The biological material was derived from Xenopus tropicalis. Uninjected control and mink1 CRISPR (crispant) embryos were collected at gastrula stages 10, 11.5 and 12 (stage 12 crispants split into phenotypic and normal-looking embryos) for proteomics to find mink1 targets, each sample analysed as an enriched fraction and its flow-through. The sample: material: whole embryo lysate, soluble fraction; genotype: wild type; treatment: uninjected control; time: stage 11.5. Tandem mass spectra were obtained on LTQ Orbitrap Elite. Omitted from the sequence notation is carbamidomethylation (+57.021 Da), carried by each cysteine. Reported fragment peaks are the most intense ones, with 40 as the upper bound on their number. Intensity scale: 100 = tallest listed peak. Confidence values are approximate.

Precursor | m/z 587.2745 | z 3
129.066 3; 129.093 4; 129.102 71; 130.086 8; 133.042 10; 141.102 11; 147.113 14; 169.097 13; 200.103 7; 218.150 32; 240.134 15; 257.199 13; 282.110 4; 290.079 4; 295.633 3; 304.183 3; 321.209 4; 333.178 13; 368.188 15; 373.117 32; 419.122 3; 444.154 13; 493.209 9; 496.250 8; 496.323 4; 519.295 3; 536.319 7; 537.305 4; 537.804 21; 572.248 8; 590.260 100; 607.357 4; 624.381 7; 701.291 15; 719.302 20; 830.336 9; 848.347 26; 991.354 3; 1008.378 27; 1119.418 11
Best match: KKPAAQQCEEPCDAK (confidence 99%)
Formula: C71H118N22O26S2 | Calculated mass: 1758.8029 Da | Mass error: -0.7 ppm | Residues the ladder does not order: P3-A5
Peak assignments:
129.066 3 (?); 129.093 4 (?); 129.102 71 (b2++); 130.086 8 (y1-NH3+); 133.042 10 (immonium C(cam)); 141.102 11 (int. PA-CO); 147.113 14 (y1+); 169.097 13 (int. PA); 200.103 7 (int. AQ); 218.150 32 (y2+); 240.134 15 (int. PAA); 257.199 13 (b2+); 282.110 4 (?); 290.079 4 (int. CE); 295.633 3 (y5++); 304.183 3 (b6-NH3++); 321.209 4 (?); 333.178 13 (y3+); 368.188 15 (int. PAAQ); 373.117 32 (int. PCD); 419.122 3 (int. CEE); 444.154 13 (int. PCDA); 493.209 9 (y4+); 496.250 8 (int. PAAQQ); 496.323 4 (b5+); 519.295 3 (?); 536.319 7 (?); 537.305 4 (?); 537.804 21 (?); 572.248 8 (y5-H2O+); 590.260 100 (y5+); 607.357 4 (b6-NH3+); 624.381 7 (b6+); 701.291 15 (y6-H2O+); 719.302 20 (y6+); 830.336 9 (y7-H2O+); 848.347 26 (y7+); 991.354 3 (y8-NH3+); 1008.378 27 (y8+); 1119.418 11 (y9-NH3+)